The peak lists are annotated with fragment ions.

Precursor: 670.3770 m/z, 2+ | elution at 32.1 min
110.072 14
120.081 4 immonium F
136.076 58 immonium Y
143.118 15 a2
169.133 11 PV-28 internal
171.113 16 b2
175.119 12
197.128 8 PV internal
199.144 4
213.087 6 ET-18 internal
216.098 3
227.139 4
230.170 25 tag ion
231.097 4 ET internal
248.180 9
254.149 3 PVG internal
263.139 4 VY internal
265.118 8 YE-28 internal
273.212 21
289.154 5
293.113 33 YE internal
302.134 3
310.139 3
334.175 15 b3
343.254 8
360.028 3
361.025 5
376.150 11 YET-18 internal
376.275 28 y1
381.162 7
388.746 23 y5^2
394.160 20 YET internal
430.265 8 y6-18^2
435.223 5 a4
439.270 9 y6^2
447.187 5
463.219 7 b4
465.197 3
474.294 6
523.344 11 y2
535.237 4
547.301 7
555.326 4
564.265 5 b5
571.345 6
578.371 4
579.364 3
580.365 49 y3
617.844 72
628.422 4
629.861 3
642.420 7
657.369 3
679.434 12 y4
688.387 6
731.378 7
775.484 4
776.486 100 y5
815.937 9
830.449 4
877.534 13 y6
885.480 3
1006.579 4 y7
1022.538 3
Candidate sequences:
  AVYETPVGFK[TMT6plex] (prob. 0.99)
PTMs: a TMT 6/10/11-plex tag on K10
Monoisotopic mass: 1338.7386 Da
Error: +0.6 ppm
Bonds covered: 8 of 9
Precursor neutral mass: 1338.739 Da
Residues the ladder does not order: A1-V2

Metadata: Source organism: Oceanidesulfovibrio marinus. The sample: run type: fraction series; strain: CS1; material: cells. The proteins underwent trypsin digestion. These are HCD spectra acquired on Q Exactive Plus.